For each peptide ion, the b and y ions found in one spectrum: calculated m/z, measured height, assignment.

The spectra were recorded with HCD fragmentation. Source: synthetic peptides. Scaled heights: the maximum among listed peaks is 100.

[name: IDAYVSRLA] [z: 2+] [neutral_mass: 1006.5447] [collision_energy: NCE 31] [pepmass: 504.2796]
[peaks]
* [229.118 64] b2
* [300.155 26] b3
* [359.240 3] y3
* [446.272 42] y4
* [463.219 2] b4
* [545.341 73] y5
* [708.404 53] y6
* [779.441 100] y7
* [805.420 4] b7
* [894.468 74] y8

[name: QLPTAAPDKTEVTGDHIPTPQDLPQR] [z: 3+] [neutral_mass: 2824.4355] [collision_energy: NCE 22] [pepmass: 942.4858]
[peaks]
* [242.150 14] b2
* [513.314 14] y4
* [831.410 14] b16++
* [887.952 71] b17++
* [936.479 100] b18++
* [1051.553 71] y9
* [1292.654 43] y24++

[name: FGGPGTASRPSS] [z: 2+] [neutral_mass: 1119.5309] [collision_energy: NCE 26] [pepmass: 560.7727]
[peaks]
* [205.097 10] b2
* [262.119 11] b3
* [290.135 15] y3
* [359.171 2] b4
* [416.193 6] b5
* [430.217 100] y9++
* [446.236 5] y4
* [458.728 78] y10++
* [464.735 1] b10++
* [487.239 12] y11++
* [508.251 6] b11++
* [517.241 7] b6
* [533.268 24] y5
* [588.278 4] b7
* [604.305 34] y6
* [705.353 12] y7
* [762.374 11] y8
* [831.411 7] b9
* [859.427 8] y9
* [916.448 5] y10
* [973.470 8] y11

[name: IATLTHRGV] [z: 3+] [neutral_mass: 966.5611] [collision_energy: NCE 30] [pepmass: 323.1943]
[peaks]
* [118.086 2] y1
* [185.128 4] b2
* [234.638 13] y4++
* [285.161 26] y5++
* [331.209 16] y3
* [341.703 16] y6++
* [392.227 13] y7++
* [427.746 7] y8++
* [468.268 40] y4
* [569.315 100] y5
* [682.399 43] y6
* [783.447 4] y7

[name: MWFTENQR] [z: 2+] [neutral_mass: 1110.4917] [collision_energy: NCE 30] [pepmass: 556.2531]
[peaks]
* [175.119 3] y1
* [303.178 1] y2
* [318.127 28] b2
* [397.693 1] y6++
* [417.220 7] y3
* [465.195 2] b3
* [490.733 1] y7++
* [546.263 9] y4
* [647.311 36] y5
* [794.379 100] y6
* [980.458 14] y7

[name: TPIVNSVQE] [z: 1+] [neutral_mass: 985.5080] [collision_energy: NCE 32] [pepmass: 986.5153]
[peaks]
* [199.108 25] b2
* [276.119 45] y2
* [312.192 100] b3
* [411.260 78] b4
* [525.303 60] b5
* [612.335 56] b6
* [711.404 21] b7
* [839.462 14] b8

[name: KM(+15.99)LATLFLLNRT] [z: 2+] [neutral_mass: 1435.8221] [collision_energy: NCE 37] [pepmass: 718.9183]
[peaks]
* [276.138 14] b2
* [276.167 4] y2
* [389.222 4] b3
* [390.210 11] y3
* [460.259 3] b4
* [503.294 18] y4
* [561.307 2] b5
* [616.378 24] y5
* [674.391 2] b6
* [763.446 54] y6
* [821.459 2] b7
* [876.530 53] y7
* [934.543 3] b8
* [977.578 83] y8
* [1048.615 80] y9
* [1161.699 100] y10
* [1308.734 7] y11

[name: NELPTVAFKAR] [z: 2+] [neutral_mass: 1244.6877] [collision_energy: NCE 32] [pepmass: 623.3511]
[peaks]
* [175.119 2] y1
* [244.093 55] b2
* [246.156 1] y2
* [346.216 1] y6++
* [357.177 26] b3
* [374.251 2] y3
* [396.740 2] y7++
* [445.266 29] y8++
* [501.808 11] y9++
* [521.319 4] y4
* [592.357 10] y5
* [691.425 5] y6
* [792.473 7] y7
* [889.525 100] y8
* [1002.609 8] y9

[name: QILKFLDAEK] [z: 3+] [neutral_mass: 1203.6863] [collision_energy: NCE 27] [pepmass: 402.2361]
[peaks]
* [147.113 33] y1
* [231.613 3] y4++
* [242.150 4] b2
* [276.155 14] y2
* [288.155 4] y5++
* [347.193 42] y3
* [361.690 7] y6++
* [425.737 41] y7++
* [462.219 100] y4
* [482.279 31] y8++
* [529.798 12] b9++
* [538.821 4] y9++
* [575.304 43] y5
* [722.372 52] y6
* [850.467 7] y7

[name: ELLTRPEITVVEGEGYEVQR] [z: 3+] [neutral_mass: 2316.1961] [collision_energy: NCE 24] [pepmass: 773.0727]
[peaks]
* [175.119 14] y1
* [243.134 14] b2
* [303.178 19] y2
* [402.246 14] y3
* [527.301 24] b9++
* [531.289 29] y4
* [533.744 5] y9++
* [576.835 38] b10++
* [583.278 14] y10++
* [626.369 29] b11++
* [690.890 14] b12++
* [694.352 29] y5
* [719.401 14] b13++
* [751.373 86] y6
* [812.433 5] b15++
* [880.416 29] y7
* [937.437 100] y8
* [952.546 14] b8
* [1038.042 10] y18++
* [1053.594 19] b9
* [1066.480 62] y9
* [1152.662 48] b10
* [1165.548 29] y10
* [1251.731 24] b11
* [1380.773 10] b12

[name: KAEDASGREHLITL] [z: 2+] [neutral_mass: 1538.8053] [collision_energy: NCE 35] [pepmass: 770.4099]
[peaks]
* [132.102 3] y1
* [200.139 11] b2
* [233.150 18] y2
* [329.182 8] b3
* [346.234 2] y3
* [444.209 12] b4
* [541.255 69] b10++
* [597.797 100] b11++
* [654.339 47] b12++
* [704.863 9] b13++
* [706.362 3] y13++
* [815.401 2] b8
* [938.542 7] y8
* [944.443 6] b9
* [1025.574 14] y9
* [1081.502 13] b10
* [1096.611 21] y10
* [1194.586 7] b11
* [1211.638 11] y11
* [1340.680 11] y12
* [1411.718 13] y13

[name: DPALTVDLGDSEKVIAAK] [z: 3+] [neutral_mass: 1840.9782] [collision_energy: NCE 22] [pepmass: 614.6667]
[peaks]
* [147.113 2] y1
* [213.087 11] b2
* [284.124 38] b3
* [397.208 21] b4
* [423.258 2] y8++
* [498.256 8] b5
* [509.282 2] y10++
* [565.824 6] y11++
* [597.324 2] b6
* [623.338 13] y12++
* [672.872 25] y13++
* [712.351 1] b7
* [723.396 100] y14++
* [779.938 39] y15++
* [815.457 24] y16++
* [1017.557 1] y10

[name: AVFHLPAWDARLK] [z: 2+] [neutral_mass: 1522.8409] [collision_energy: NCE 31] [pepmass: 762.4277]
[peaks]
* [147.113 2] y1
* [171.113 2] b2
* [318.181 1] b3
* [455.240 31] b4
* [478.769 2] y8++
* [487.335 16] y4
* [535.311 2] y9++
* [568.324 33] b5
* [602.362 2] y5
* [603.841 7] y10++
* [632.833 2] b11++
* [677.375 7] y11++
* [788.441 2] y6
* [859.478 2] y7
* [956.531 100] y8
* [1037.520 3] b9
* [1069.615 18] y9
* [1206.674 4] y10
* [1353.743 1] y11

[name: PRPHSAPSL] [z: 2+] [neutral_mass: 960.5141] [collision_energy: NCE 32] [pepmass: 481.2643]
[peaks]
* [110.071 2] imm(H)
* [132.102 8] y1
* [219.134 15] y2
* [244.640 9] b4++
* [254.161 5] b2
* [288.156 19] b5++
* [316.187 68] y3
* [323.675 26] b6++
* [351.214 2] b3
* [372.201 10] b7++
* [387.224 3] y4
* [415.717 11] b8++
* [488.273 16] b4
* [575.305 19] b5
* [611.315 2] y6
* [646.342 100] b6
* [708.367 1] y7
* [830.427 6] b8